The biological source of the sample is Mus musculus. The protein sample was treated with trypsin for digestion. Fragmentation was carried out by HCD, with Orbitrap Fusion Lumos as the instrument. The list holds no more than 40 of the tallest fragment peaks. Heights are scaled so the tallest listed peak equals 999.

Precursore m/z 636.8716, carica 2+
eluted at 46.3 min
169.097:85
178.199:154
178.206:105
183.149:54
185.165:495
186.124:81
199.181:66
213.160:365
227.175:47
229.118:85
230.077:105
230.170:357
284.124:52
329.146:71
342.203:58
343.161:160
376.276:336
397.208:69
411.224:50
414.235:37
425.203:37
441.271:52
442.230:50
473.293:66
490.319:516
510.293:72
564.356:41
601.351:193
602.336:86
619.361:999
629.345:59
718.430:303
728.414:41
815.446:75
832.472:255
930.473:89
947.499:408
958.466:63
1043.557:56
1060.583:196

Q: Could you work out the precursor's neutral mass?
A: 1271.729 Da, calculated as (m/z − 1.00728) × 2.

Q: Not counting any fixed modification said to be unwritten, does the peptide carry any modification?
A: Yes - a TMT 6/10/11-plex tag on K9.

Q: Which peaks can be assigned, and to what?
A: 376.276 y(1), 490.319 y(2), 619.361 y(3), 718.430 y(4), 832.472 y(5), 947.499 y(6), 1060.583 y(7), 213.160 b(2), 441.271 b(4), 473.293 y(2)-NH3, 601.351 y(3)-H2O, 602.336 y(3)-NH3, 815.446 y(5)-NH3, 930.473 y(6)-NH3, 1043.557 y(7)-NH3, 185.165 a(2), 199.181 int LL-CO, 227.175 int LL, 229.118 int LD, 230.077 int DN, 329.146 int DNV, 342.203 int LLD, 343.161 int LDN, 442.230 int LDNV, 230.170 intact tag

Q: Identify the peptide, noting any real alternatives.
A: VLLDNVENK[TMT6plex] - near certain